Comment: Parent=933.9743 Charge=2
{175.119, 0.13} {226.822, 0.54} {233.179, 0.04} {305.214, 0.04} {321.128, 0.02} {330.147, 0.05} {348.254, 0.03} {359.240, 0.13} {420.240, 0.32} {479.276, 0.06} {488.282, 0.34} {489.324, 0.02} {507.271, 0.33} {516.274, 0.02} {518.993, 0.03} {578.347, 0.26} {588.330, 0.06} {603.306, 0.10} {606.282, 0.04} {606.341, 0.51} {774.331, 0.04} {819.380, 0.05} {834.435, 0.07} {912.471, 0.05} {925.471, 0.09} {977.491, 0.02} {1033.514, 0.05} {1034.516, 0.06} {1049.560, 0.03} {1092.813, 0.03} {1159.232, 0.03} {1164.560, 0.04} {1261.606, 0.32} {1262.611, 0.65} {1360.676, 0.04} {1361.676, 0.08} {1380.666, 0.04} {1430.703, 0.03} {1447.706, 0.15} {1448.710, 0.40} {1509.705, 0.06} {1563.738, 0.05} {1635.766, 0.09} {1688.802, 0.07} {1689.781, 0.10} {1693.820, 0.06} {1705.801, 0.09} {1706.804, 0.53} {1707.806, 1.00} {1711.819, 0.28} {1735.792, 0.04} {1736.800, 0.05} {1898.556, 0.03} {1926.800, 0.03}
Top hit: (tmtpro)-DSVPMTLSEDEIAR
Confidence in the match: 0.99
PTMs: a TMTpro tag on the N-terminus; Elemental formula: C72[13C]7H132N18[15N]2O29S; Matched intensity: 40%; Bonds covered: 10 of 13; Neutral mass: 1865.934 Da; Order not fixed by the main ion series: T6-L7, S8-E9, I12-A13
Peaks accounted for: 175.119 (y1), 359.240 (y3), 488.282 (y4), 603.306 (y5), 819.380 (y7), 1033.514 (y9), 1164.560 (y10), 1261.606 (y11), 1360.676 (y12), 1447.706 (y13), 420.240 (b1), 507.271 (b2), 606.341 (b3), 834.435 (b5), 588.330 (b3-H2O), 479.276 (a2), 578.347 (a3), 330.147 (int. PMT), 305.214 (tag ion), 1034.516 (y9 iso1)

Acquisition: The peptides come from proteins digested with trypsin. Tandem mass spectra were obtained on Orbitrap Fusion Lumos.